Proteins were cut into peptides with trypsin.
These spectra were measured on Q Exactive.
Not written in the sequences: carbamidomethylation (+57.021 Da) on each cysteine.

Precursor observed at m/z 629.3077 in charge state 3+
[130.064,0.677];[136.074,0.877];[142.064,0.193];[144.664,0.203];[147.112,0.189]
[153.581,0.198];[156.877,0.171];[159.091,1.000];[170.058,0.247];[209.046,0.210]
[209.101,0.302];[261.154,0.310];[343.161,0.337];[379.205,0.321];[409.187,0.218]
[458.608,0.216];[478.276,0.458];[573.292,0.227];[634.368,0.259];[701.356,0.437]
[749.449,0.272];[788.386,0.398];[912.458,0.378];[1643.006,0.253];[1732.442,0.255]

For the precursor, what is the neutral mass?
That works out to 1884.901 Da: (m/z − 1.00728) × 3.

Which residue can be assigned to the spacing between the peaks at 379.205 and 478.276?
The gap amounts to 99.071; the matching residue is valine (V) at residue mass 99.068.

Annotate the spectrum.
147.11 y1+ +K, 261.15 y2+ +N, 573.29 y6+, 701.36 y8+ +GA, 788.39 y9+ +S, 209.10 b2+ +HA, 379.21 b4+ +VA, 478.28 b5+ +V, 634.37 b7+ +VG, 912.46 b9+ +YD, 136.07 immonium Y, 159.09 immonium W

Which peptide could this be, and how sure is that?
HAVAVVGYDWSGAGPGTNK
Match probability: 99%

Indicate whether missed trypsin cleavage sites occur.
The peptide contains none.

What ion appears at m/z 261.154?
m/z 261.154 is labelled y2+, which refers to the last 2 residues (NK), charge 1+.

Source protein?
Uncharacterized protein (NITMOv2_4842, A0A0K2GJS9), residues 264 to 282.